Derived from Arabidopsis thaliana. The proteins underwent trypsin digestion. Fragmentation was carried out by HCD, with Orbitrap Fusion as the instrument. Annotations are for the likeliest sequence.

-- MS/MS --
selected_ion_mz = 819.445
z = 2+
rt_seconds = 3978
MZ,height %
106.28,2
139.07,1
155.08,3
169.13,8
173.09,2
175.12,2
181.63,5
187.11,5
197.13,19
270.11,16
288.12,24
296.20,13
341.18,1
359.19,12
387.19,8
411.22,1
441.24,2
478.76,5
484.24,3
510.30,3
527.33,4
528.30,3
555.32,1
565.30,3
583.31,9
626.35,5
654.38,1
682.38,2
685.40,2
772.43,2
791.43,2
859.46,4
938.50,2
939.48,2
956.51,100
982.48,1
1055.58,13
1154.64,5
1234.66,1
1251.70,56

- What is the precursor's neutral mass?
  M = (m/z − 1.00728) × 2 = 1636.875 Da.

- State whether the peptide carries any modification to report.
  None to report.

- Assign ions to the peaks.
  {"175.12": "y1+ +R", "527.33": "y5+", "685.40": "y7+ +SA", "772.43": "y8+ +S", "859.46": "y9+ +S", "956.51": "y10+ +P", "478.76": "y10++", "1055.58": "y11+ +V", "528.30": "y11++", "1154.64": "y12+ +V", "1251.70": "y13+ +P", "626.35": "y13++", "173.09": "b2+ +AT", "288.12": "b3+ +D", "387.19": "b4+ +V", "484.24": "b5+ +P", "583.31": "b6+ +V", "682.38": "b7+ +V", "510.30": "y5-NH3+", "938.50": "y10-H2O+", "155.08": "b2-H2O+", "270.11": "b3-H2O+", "565.30": "b6-H2O+", "359.19": "a4+", "555.32": "a6+", "654.38": "a7+", "169.13": "internal VP-CO", "197.13": "internal VP", "296.20": "internal VPV", "411.22": "internal DVPV"}

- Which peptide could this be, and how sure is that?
  - ATDVPVVPSSSAPGVVR	high

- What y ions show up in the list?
  y1, y5, y7, y8, y9, y10, y11, y12 and y13.

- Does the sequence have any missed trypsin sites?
  No missed sites.

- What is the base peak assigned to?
  m/z 956.51 is identified as y10+, representing the last 10 residues (PSSSAPGVVR), charge 1+.